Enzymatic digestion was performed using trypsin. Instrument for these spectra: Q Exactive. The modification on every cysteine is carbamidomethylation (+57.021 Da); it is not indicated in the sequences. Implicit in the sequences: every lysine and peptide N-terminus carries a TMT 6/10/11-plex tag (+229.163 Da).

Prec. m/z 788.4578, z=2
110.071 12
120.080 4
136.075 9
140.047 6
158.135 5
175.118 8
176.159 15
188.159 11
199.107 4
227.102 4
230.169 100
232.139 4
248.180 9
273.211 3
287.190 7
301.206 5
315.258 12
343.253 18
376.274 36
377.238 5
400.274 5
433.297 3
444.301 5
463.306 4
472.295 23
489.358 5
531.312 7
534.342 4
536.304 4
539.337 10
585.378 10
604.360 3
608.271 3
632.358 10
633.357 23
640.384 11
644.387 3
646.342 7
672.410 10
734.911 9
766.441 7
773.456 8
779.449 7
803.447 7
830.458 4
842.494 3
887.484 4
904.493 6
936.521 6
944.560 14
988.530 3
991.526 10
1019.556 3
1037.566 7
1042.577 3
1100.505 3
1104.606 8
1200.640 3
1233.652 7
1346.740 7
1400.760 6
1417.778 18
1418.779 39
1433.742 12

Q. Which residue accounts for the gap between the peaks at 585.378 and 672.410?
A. The match is serine (S): gap 87.032, residue mass 87.032.

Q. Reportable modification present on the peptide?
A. No.

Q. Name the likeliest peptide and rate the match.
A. LELSTYTYK - 0.99

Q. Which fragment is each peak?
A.
ion	m/z
immonium Y	136.075
tag ion	230.169
a1	315.258
b1	343.253
y1	376.274
a2	444.301
b2	472.295
y2	539.337
b3	585.378
y3	640.384
b4	672.410
b5	773.456
prec-H2O^2+	779.449
y4	803.447
y5	904.493
b6	936.521
y6	991.526
b7-H2O	1019.556
b7	1037.566
y7	1104.606
b8	1200.640
y8	1233.652